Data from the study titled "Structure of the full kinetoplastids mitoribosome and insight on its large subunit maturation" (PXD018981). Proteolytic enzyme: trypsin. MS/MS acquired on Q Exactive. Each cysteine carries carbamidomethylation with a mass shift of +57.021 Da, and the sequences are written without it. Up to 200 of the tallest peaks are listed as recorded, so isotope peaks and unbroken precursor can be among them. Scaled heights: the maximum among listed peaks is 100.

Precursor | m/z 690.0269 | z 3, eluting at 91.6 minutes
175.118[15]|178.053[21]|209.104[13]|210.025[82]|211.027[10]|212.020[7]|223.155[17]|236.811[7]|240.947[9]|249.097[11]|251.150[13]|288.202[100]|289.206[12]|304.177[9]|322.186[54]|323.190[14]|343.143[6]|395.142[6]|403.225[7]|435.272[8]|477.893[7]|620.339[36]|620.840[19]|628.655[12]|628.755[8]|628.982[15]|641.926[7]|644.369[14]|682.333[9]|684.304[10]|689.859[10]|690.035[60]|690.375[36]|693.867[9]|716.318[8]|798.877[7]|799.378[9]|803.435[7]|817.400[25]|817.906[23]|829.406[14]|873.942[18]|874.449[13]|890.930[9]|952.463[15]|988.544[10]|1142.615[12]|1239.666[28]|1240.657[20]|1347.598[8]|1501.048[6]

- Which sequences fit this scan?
  - IAHISCFPGPTDKQIDIR: 99%

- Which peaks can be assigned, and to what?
  175.118 y1; 209.104 AH internal; 223.155 HI-28 internal; 251.150 HI internal; 288.202 y2; 289.206 y2 iso1; 304.177 b3-18; 322.186 b3; 323.190 b3 iso1; 403.225 y3; 435.272 b4; 620.339 y11^2; 620.840 y11^2 iso1; 628.655 y16^3; 644.369 y5; 682.333 b6; 693.867 y12^2; 817.400 y14^2; 817.906 y14^2 iso1; 829.406 b7; 873.942 y15^2; 874.449 y15^2 iso1; 890.930 b16^2; 988.544 y8; 1142.615 y10; 1239.666 y11